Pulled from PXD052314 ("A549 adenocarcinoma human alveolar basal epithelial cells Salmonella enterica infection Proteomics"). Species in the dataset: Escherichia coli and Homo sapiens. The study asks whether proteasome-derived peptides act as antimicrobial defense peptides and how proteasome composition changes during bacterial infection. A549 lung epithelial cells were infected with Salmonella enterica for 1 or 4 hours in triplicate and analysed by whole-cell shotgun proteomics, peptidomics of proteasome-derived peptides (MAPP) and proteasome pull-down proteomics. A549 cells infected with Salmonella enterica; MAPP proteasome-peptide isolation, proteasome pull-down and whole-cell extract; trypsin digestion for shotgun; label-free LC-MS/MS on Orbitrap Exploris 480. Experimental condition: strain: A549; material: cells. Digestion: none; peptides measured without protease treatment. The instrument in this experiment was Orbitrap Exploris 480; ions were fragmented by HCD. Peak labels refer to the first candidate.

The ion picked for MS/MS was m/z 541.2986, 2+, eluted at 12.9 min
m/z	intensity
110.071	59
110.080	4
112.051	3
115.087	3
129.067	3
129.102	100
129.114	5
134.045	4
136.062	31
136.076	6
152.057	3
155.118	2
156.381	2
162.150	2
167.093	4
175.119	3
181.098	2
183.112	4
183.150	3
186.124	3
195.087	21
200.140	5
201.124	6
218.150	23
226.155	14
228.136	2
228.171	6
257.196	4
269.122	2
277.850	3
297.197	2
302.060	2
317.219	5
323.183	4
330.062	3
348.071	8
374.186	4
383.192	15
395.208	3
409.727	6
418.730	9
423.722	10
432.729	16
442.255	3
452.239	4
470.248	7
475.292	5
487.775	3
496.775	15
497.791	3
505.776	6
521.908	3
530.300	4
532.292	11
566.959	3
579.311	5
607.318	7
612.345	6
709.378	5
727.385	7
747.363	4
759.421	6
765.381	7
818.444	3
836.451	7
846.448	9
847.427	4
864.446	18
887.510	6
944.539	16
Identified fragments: {"218.150": "y2", "317.219": "y3", "475.292": "y5", "612.345": "y6", "759.421": "y7", "887.510": "y8", "944.539": "y9", "195.087": "b2", "323.183": "b3", "470.248": "b4", "607.318": "b5", "765.381": "b7", "383.192": "b7^2", "864.446": "b8", "432.729": "b8^2", "496.775": "b9^2", "200.140": "y2-18", "201.124": "y2-17", "452.239": "b4-18", "747.363": "b7-18", "374.186": "b7-18^2", "846.448": "b8-18", "847.427": "b8-17", "423.722": "b8-18^2", "487.775": "b9-18^2", "167.093": "a2", "442.255": "a4", "836.451": "a8", "532.292": "parent-18^2", "186.124": "int GK", "228.171": "int VK", "110.071": "immonium H"}
Matches: {"HGKFHGTVKA": "almost certain, 99%"}
Formula: C49H76N16O12; Calculated mass: 1080.5829 Da; Precursor error: -0.2 ppm; Bonds covered: 8 of 9; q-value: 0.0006; Protein match: Glyceraldehyde-3-phosphate dehydrogenase (GAPDH, P04406); Residues: 53-62; Neutral mass: 1080.583 Da; Residues the ladder does not order: G6-T7